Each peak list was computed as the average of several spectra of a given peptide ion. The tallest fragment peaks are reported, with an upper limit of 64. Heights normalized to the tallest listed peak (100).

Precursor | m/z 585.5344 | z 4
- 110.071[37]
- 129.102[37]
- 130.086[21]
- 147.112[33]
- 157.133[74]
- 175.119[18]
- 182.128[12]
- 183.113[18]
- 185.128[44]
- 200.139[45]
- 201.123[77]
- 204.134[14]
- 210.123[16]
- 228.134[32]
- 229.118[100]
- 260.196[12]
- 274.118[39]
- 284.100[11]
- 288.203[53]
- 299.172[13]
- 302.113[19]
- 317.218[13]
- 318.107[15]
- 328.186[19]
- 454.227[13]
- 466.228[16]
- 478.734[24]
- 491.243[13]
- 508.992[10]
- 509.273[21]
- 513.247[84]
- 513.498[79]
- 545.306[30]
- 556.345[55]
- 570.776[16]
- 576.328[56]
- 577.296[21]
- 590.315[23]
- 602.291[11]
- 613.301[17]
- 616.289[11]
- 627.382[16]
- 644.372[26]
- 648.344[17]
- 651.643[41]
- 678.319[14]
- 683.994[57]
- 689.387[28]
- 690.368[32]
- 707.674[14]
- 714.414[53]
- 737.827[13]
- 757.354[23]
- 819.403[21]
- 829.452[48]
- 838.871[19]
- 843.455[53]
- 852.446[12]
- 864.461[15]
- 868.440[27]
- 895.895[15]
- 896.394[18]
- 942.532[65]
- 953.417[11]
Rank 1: IAPDLQM[+57.0215]PFEPSHENMANLK - 45% or [+57.0215]-IAPDLQMPFEPSHENMANLK - 30% or IAPD[+57.0215]LQMPFEPSHENMANLK - 15%
The peaks do not settle the modification site.
From protein: Pyrimidine/purine nucleotide 5'-monophosphate nucleosidase (ppnN, P0ADR8)
Residues: 355-374
Ions assigned, assuming the first: 513.247 = y9-H2O++, 157.133 = a2, 185.128 = b2, 110.071 = H immonium, 129.102 = y1-H2O, 147.112 = y1, 478.734 = y8++, 757.354 = y13++, 819.403 = y7, 130.086 = y1-NH3, 570.776 = y10++, 454.227 = int. PDLQ, 299.172 = int. ANL, 260.196 = y2

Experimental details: Species sampled: Escherichia coli. Peptide fragmentation: HCD.